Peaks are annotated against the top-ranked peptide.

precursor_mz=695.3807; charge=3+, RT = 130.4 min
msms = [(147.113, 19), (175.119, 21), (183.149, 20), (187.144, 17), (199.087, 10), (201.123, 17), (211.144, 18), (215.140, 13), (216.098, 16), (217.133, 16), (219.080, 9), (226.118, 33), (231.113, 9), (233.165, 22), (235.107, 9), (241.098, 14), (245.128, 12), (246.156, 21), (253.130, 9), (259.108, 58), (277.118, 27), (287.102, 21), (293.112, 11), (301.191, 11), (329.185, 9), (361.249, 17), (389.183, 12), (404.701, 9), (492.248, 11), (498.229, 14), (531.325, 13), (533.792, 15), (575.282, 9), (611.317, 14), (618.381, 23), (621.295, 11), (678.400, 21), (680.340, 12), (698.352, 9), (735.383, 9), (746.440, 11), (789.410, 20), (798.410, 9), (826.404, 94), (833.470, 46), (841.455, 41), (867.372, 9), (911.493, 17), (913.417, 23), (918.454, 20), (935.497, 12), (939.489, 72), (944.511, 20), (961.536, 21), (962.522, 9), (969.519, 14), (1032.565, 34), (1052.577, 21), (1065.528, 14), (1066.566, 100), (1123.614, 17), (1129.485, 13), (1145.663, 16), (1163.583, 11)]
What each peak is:
ion	m/z
y1 +K	147.113
y3 +TL	361.249
y6 +GSI	618.381
y7 +Q	746.440
y8 +S	833.470
y9 +Q	961.536
y10 +A	1032.565
y11 +L	1145.663
b4	498.229
b5 +I	611.317
b6 +S	698.352
b7 +Q	826.404
b8 +I	939.489
b9 +L	1052.577
b10 +A	1123.614
b18++	969.519
y9-NH3	944.511
b6-H2O	680.340
b7-H2O++	404.701
a7	798.410
a8	911.493
internal ISQ	329.185
Best match: RPDEISQILAQSQGSITLK [almost certain]
Calculated mass: 2083.1273 Da | Explained intensity: 40% | Cleavages seen: 12 of 18 | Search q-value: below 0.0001 | Source protein: MAGUK p55 subfamily member 3 (Mpp3, O88910) | Location: 195-213 | Protein's organism: Mus musculus | Observed mass: 2083.120 Da

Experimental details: The sample is from Mus musculus. Recorded for this sample: material: whole brain lysate immunoprecipitate; treatment: anti-Gαo IP, GTPγS; dose: 100 µM nucleotide; extract: gel plug in-gel tryptic digest. Protein digestion was performed with trypsin. MS/MS acquired on Q Exactive Plus.